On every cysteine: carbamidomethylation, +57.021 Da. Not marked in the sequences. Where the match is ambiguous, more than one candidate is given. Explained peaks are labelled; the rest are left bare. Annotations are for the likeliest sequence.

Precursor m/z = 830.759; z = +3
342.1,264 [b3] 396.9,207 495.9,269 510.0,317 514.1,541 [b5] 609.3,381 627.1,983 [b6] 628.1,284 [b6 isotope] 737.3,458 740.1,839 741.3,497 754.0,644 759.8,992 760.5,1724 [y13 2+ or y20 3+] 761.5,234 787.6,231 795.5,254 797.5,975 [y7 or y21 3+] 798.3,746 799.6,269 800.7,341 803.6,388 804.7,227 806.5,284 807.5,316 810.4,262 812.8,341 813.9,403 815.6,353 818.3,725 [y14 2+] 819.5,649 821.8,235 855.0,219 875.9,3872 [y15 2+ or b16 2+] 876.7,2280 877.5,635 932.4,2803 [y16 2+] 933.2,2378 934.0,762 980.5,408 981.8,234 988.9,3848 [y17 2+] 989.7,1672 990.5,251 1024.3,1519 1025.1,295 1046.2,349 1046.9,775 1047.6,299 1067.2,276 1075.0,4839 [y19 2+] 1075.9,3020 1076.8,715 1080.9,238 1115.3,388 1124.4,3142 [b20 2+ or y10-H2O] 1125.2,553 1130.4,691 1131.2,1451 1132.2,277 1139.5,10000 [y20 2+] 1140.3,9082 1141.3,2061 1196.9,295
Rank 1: VIEGDLLDDYQSMTIGFHVIPK
P(correct): 0.99
PTMs: none | Chemical formula: C113H176N26O35S | Calculated monoisotopic mass: 2489.2512 Da | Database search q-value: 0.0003 | Neutral mass: 2489.255 Da | Order not shown by the fragments: V1-I2, G4-D5, L7-D8, D9-K22

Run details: Proteolytic enzyme: trypsin. Tandem mass spectra were obtained by CID. Expect fragment mass errors of up to 0.5 m/z.